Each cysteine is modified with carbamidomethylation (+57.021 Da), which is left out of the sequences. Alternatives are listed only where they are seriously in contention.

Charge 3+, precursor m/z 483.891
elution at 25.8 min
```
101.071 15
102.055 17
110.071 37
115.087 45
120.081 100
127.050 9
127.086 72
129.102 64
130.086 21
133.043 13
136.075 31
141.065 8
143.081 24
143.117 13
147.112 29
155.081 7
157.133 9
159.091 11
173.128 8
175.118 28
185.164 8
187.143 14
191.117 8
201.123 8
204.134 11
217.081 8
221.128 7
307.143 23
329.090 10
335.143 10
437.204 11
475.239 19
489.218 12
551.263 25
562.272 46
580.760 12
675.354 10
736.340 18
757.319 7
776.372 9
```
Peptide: AAFTDAHGQPFCK
Match probability: 99%
Mods: only the fixed ones
Chemical formula: C64H92N18O19S
Theoretical neutral mass: 1448.6507 Da
Matched intensity: 53%
Bond coverage: 7 of 12
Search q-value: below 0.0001
Protein match: AB hydrolase-1 domain-containing protein (PTTT1_LOCUS34628, A0A8J9X701)
Location: 155-167
Order not fixed by the main ion series: T4-A6, G8-Q9, P10-F11
Assignments: {"101.07": "imm. Q", "110.07": "imm. H", "115.09": "a2", "120.08": "imm. F", "129.10": "y1-18", "130.09": "y1-17", "133.04": "imm. C(cam)", "143.08": "b2", "147.11": "y1", "217.08": "int. TD", "307.14": "y2", "437.20": "y7^2", "551.26": "y4", "580.76": "y10^2", "736.34": "y6"}

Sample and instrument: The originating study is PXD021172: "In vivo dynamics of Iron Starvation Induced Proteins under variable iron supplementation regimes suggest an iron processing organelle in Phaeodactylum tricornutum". The analysed material came from Phaeodactylum tricornutum. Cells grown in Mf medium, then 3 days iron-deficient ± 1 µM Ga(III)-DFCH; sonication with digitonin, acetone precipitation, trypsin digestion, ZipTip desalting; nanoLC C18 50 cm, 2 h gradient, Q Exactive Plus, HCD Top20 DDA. Sample details: material: cells. Cleavage enzyme: trypsin. Tandem mass spectra were obtained on Q Exactive Plus.